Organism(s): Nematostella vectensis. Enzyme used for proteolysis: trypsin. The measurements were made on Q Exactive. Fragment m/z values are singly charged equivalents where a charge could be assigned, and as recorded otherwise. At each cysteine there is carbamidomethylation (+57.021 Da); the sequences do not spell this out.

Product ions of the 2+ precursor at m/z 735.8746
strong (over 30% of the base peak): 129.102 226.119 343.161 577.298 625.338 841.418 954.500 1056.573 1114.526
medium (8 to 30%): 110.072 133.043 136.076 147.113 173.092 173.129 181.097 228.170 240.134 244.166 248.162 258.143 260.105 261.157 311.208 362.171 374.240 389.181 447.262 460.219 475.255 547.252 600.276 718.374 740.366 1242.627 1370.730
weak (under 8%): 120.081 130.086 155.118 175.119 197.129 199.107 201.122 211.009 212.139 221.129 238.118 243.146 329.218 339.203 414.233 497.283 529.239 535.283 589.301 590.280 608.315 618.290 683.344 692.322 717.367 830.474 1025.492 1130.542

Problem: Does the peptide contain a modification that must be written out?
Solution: No, none to report.

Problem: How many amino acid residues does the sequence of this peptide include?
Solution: The peptide has 14 residues.

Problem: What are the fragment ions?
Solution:
a2: 129.102
y3-H2O: 226.119
y10: 1114.526
y8: 841.418
y6: 625.338
y9: 954.500
y2: 173.092
y7-NH3^2+: 362.171
b3-H2O: 240.134
b3: 258.143
y7: 740.366
immonium C(cam): 133.043
y6-NH3: 608.315
b4-H2O: 339.203
y5: 497.283
b10: 1130.542

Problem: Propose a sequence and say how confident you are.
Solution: VGTVCLTDQRPAPG (firm, 99%)

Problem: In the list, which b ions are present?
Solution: b3 and b10.